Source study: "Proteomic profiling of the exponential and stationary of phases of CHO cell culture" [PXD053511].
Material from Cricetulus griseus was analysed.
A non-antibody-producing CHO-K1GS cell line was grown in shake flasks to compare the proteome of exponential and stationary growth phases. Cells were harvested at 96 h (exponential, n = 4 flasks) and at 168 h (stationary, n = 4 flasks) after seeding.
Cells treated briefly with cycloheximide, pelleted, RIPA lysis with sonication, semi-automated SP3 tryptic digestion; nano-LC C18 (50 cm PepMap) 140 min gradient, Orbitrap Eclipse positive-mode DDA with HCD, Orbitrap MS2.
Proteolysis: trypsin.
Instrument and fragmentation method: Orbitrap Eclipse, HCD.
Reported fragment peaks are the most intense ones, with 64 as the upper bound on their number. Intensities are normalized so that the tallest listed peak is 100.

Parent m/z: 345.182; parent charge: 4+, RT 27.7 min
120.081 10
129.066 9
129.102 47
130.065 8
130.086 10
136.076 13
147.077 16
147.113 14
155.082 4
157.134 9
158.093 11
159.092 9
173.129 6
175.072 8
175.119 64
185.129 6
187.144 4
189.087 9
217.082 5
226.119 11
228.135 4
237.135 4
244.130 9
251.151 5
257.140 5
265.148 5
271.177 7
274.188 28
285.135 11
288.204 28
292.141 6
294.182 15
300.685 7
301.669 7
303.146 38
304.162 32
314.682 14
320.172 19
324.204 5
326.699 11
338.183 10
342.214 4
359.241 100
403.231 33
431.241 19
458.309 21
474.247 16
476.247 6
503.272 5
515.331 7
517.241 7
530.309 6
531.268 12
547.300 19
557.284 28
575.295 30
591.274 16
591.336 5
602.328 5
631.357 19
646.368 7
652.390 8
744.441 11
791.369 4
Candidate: SSSEDKITVHFK (0.99)
Mods: none
Elemental formula: C60H96N16O21
Explained intensity: 19%
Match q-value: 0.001
Cleavage: one end was not made by the enzyme
Residues whose order the peaks leave open: S3-K6
Assigned peaks:
120.08: immonium F
129.10: y1-H2O
130.09: y1-NH3
147.08: a2
147.11: y1
175.07: b2
294.18: y2
431.24: y3
530.31: y4
602.33: y10 2+
631.36: y5
744.44: y6